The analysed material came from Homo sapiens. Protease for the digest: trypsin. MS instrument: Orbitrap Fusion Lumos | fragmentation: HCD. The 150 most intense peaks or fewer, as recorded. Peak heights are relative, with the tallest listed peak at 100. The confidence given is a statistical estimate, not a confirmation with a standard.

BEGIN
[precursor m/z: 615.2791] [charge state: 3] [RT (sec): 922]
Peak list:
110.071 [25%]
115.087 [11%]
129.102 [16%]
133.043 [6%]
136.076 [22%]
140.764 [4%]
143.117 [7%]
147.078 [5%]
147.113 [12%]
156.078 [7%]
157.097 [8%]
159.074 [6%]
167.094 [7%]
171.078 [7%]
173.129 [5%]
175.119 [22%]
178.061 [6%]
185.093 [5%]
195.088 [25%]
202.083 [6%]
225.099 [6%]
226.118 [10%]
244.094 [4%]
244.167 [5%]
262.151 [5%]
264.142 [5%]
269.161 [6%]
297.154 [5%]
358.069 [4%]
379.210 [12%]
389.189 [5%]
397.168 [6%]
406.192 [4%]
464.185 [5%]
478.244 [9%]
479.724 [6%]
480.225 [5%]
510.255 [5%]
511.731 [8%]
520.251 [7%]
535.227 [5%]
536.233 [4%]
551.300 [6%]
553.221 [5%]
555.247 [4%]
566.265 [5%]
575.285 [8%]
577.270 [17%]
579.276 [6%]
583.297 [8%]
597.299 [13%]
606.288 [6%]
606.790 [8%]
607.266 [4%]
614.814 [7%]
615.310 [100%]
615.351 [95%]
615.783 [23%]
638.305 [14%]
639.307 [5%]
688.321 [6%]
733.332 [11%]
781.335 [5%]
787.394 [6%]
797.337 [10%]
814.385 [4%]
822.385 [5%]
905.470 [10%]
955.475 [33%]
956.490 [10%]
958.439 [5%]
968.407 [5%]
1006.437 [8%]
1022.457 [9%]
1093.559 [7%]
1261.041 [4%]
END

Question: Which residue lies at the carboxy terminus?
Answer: That is lysine (K).

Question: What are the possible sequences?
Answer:
#1 IQHMQPSPQAC(cam)NSAM(ox)K 99%

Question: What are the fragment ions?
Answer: 110.07 [imm(H)] | 129.10 [y1-H2O] | 638.31 [b5] | 147.11 [y1] | 379.21 [b3] | 733.33 [y13 2+] | 797.34 [y7] | 1022.46 [y9] | 511.73 [y9 2+] | 133.04 [imm(C(cam))] | 822.39 [b7] | 510.26 [b4] | 639.31 [b5 13C] | 566.27 [y5] | 555.25 [y10 2+]

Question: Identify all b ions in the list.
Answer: b3, b4, b5 and b7.